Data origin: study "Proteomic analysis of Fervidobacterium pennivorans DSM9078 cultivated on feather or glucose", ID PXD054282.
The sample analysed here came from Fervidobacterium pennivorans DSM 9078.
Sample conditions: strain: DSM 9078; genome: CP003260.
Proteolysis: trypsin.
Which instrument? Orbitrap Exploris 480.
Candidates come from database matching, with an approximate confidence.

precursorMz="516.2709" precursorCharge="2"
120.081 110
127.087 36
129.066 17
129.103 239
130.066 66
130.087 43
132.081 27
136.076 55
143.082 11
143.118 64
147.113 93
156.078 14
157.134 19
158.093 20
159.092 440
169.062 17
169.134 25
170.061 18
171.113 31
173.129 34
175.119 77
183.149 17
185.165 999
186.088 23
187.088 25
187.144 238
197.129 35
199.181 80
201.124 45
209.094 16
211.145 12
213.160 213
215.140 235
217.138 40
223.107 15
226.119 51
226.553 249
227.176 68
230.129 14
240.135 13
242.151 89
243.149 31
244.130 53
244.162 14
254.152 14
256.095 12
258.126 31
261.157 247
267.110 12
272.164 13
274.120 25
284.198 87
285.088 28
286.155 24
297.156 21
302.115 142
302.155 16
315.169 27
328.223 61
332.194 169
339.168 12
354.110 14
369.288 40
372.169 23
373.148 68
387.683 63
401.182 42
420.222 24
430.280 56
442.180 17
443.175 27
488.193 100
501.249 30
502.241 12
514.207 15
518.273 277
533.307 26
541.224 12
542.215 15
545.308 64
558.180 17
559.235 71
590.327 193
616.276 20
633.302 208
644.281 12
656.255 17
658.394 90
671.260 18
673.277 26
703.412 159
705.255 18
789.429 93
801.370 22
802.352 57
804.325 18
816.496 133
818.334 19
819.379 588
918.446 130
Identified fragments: 147.113 = y1+, 261.157 = y2+, 332.194 = y3+, 518.273 = y4+, 633.302 = y5+, 819.379 = y6+, 918.446 = y7+, 213.160 = b2+, 129.103 = y1-H2O+, 130.087 = y1-NH3+, 244.130 = y2-NH3+, 315.169 = y3-NH3+, 501.249 = y4-NH3+, 616.276 = y5-NH3+, 801.370 = y6-H2O+, 802.352 = y6-NH3+, 185.165 = a2+, 158.093 = internal AN-CO, 186.088 = internal AN, 230.129 = internal WA-CO, 258.126 = internal WA, 274.120 = internal WD-CO, 286.155 = internal VW, 302.115 = internal WD, 372.169 = internal WAN, 401.182 = internal VWD, 488.193 = internal WDW, 559.235 = internal WDWA, 159.092 = imm. W
Hits: {"IVWDWANK": 0.99}
Calculated monoisotopic mass: 1030.5236 Da | Explained intensity: 56% | Cleavages seen: 7 of 7 | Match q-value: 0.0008 | Protein: Valine--tRNA ligase (valS, H9UBI1) | Location: 112-119 | Taxon: Fervidobacterium pennivorans | Precursor neutral mass: 1030.527 Da | Order not shown by the fragments: none
Looks chimeric with: TLLLGLTSGR (2+), giving 175.119 = y1+, 215.140 = b2+, 328.223 = b3+, 420.222 = y4+, 533.307 = y5+, 590.327 = y6+, 703.412 = y7+, 816.496 = y8+